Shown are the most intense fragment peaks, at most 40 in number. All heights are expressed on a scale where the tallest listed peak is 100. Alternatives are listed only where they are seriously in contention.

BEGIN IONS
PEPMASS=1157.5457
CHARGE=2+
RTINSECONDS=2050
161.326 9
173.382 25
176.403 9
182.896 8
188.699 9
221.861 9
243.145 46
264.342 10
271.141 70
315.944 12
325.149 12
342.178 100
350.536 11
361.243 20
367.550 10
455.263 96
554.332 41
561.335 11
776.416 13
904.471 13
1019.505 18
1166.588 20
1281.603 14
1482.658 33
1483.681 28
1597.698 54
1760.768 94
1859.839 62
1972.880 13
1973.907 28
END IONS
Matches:
#1 [Carbamidomethyl]-NVAIVYDSNDFDQSQAETLK - medium
Interpreted peaks:
342.178  b3
455.263  b4
1760.768  y15
271.141  b2
1859.839  y16
1597.698  y14
243.145  a2
554.332  b5
361.243  y3
1019.505  y9
1281.603  y11
904.471  y8
776.416  y7
325.149  b3-NH3

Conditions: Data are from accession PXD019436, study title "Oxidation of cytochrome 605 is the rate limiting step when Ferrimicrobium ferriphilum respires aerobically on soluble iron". Sample: Ferrimicrobium acidiphilum DSM 19497. Proteolysis was carried out with trypsin. How were the spectra acquired? On Orbitrap Fusion, using HCD.